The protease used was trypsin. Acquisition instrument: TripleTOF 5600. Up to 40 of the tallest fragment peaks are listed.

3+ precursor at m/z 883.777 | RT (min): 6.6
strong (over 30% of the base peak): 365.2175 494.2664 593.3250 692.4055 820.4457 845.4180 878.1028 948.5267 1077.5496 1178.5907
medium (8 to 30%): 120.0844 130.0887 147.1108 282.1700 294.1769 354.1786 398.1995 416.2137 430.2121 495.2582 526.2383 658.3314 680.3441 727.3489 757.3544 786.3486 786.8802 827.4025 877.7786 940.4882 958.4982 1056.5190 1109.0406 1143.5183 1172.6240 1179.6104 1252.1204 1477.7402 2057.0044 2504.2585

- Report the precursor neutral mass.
  It is 2648.309 Da, since (m/z − 1.00728) × 3 gives that value.

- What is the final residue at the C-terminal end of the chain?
  K, lysine.

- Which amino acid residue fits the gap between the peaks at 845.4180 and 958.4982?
  Difference 113.0802, in line with leucine or isoleucine (L/I) (residue mass 113.0841).

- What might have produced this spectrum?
  LSGGTPANFLDVGGNATEQQVVEAFK
Confidence: 99%

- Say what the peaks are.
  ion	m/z
y(1) +K	147.1108
y(2) +F	294.1769
y(3) +A	365.2175
y(4) +E	494.2664
y(5) +V	593.3250
y(6) +V	692.4055
y(7) +Q	820.4457
y(8) +Q	948.5267
y(9) +E	1077.5496
y(10) +T	1178.5907
y(14)	1477.7402
b(5)	416.2137
b(9)	845.4180
b(10) +L	958.4982
b(21)	2057.0044
y(1)-NH3	130.0887
y(21)-NH3^2	1109.0406
b(5)-H2O	398.1995
b(6)-H2O	495.2582
b(8)-H2O	680.3441
b(9)-H2O	827.4025
b(10)-H2O	940.4882
b(11)-NH3	1056.5190
precursor-H2O^3	877.7786
precursor-NH3^3	878.1028

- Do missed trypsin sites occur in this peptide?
  There are none.

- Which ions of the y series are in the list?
  y1, y2, y3, y4, y5, y6, y7, y8, y9, y10 and y14.